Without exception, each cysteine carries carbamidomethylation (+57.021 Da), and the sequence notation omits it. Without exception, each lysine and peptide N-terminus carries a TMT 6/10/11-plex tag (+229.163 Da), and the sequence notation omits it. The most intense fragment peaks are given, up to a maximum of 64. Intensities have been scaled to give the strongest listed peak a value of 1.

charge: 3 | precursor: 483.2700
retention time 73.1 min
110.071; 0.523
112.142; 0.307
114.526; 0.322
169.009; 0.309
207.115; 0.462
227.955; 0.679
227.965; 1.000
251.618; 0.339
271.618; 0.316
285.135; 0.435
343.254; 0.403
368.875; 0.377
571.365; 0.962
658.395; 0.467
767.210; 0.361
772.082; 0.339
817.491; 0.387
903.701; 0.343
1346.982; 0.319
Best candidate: LLDSMVFHTR
Match probability: 0.90
Error: +1.8 ppm | Matched intensity: 33% | Bond coverage: 4 of 9 | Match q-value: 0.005 | Protein match: Membrane-associated protein Hem (Hem, P55162) | Location: 515-524 | Neutral mass: 1446.788 Da
Annotated peaks:
y3++ 207.115
b1 343.254
b3 571.365
b4 658.395
H immonium 110.071

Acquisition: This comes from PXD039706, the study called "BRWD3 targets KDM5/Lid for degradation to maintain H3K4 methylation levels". Sample organism: Drosophila melanogaster. The sample: material: embryos; time: 18-24 h after egg laying; extract: anti-HA immunoprecipitation; mixed conditions: BRWD3-HA IP and Oregon-R control IP, 3 replicates each. For digestion, trypsin was used. Mass spectrometer Orbitrap Fusion, fragmentation HCD.